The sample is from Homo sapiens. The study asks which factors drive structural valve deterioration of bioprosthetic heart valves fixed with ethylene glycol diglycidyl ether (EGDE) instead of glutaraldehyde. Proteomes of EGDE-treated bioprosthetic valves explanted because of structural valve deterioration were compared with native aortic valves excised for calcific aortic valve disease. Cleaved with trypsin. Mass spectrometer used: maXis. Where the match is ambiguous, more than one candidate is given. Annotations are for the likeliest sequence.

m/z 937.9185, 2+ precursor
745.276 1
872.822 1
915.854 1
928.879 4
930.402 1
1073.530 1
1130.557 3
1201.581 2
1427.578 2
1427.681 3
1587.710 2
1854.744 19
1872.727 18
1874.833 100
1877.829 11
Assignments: y9 (1130.557); y10 (1201.581); y12 (1427.681); y13 (1587.710); b7 (745.276); p (1874.833)
Best match: EGTC[Carbamidomethyl]PEAPTDEC[Carbamidomethyl]K[Carbamidomethyl]PVK, very weak, 15% or EGTC[Carbamidomethyl]PEAPTDE[Carbamidomethyl]C[Carbamidomethyl]KPVK, very weak, 10% or EGTC[Carbamidomethyl]PEAPTD[Carbamidomethyl]EC[Carbamidomethyl]KPVK, very weak, 10%
Neutral mass: 1873.822 Da